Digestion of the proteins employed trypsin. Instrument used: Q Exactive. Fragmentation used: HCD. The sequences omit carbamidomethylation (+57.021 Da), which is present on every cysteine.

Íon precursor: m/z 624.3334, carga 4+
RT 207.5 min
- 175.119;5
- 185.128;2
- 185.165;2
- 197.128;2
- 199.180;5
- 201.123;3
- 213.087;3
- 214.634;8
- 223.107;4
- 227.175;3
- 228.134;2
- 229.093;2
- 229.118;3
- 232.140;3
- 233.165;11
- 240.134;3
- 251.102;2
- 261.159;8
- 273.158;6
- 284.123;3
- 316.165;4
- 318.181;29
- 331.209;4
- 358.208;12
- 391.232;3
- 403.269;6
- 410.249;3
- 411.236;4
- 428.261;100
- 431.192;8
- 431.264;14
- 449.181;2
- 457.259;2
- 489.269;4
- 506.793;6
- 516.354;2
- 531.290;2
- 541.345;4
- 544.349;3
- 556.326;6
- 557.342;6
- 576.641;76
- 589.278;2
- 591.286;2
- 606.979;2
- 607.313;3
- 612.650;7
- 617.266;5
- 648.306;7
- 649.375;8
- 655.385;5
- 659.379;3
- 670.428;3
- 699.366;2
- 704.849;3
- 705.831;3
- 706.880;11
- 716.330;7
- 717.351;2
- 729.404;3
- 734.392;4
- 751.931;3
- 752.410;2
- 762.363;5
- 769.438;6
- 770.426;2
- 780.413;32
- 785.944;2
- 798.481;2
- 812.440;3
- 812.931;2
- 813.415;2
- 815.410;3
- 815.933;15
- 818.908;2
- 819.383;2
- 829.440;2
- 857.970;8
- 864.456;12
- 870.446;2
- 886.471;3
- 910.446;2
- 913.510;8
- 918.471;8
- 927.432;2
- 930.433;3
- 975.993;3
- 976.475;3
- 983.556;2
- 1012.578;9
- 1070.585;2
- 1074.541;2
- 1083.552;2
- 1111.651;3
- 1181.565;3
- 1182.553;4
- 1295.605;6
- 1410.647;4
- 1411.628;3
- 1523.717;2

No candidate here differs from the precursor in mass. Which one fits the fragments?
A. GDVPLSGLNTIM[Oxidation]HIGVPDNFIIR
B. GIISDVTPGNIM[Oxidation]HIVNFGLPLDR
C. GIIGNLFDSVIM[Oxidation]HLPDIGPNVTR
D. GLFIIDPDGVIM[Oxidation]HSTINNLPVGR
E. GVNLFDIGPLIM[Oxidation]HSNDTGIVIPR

Answer: D, GLFIIDPDGVIM[Oxidation]HSTINNLPVGR. Matched b and y ions per candidate: 1 for A, 1 for B, 3 for C, 19 for D and 2 for E.

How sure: secure, 99%
Fragment annotation: 175.119 y1 | 232.140 y2 | 331.209 y3 | 428.261 y4 | 214.634 y4 2+ | 541.345 y5 | 655.385 y6 | 769.438 y7 | 983.556 y9 | 1070.585 y10 | 734.392 y13 2+ | 812.440 y15 2+ | 918.471 y17 2+ | 612.650 y17 3+ | 975.993 y18 2+ | 318.181 b3 | 431.264 b4 | 544.349 b5 | 659.379 b6 | 410.249 y4-H2O | 411.236 y4-NH3 | 752.410 y7-NH3 | 886.471 y17-CH4SO 2+ | 403.269 a4 | 516.354 a5 | 489.269 internal FIID